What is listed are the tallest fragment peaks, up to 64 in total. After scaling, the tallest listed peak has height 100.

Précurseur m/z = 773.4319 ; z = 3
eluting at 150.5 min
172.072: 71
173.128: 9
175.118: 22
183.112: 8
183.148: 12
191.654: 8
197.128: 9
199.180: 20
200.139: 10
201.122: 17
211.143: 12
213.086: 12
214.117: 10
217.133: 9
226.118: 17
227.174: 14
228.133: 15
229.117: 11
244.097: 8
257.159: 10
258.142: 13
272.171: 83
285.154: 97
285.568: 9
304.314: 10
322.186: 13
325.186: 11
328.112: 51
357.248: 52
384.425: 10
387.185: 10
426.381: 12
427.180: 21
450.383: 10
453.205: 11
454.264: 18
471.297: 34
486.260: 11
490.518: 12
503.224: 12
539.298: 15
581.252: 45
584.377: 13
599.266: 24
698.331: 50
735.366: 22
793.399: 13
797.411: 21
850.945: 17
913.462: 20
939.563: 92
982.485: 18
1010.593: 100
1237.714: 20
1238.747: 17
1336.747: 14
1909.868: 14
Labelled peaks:
357.248: y_3
471.297: y_4
584.377: y_5
939.563: y_9
1010.593: y_10
1237.714: y_12
172.072: b_2
285.154: b_3
982.485: b_10
454.264: y_4-NH3
257.159: a_3
325.186: int(LNP)
328.112: int(PDD)
387.185: int(DVTA)
427.180: int(PDDV)
599.266: int(PDDVTA)
Candidates:
#1 NGIPDDVTAVVNLAGANILNPLK 90%
Chemical formula: C102H172N28O33
Monoisotopic mass: 2317.2642 Da
Error: +4.2 ppm
Bond coverage: 9 of 22
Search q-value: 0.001

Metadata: Derived from Mytilus edulis. Sample conditions: material: digestive gland mitochondria; extract: phosphoprotein enrichment; treatment: hypoxia-reoxygenation (10 min anoxia, 15 min reoxygenation). enzyme=trypsin. The mass spectrometer used for acquisition was Q Exactive.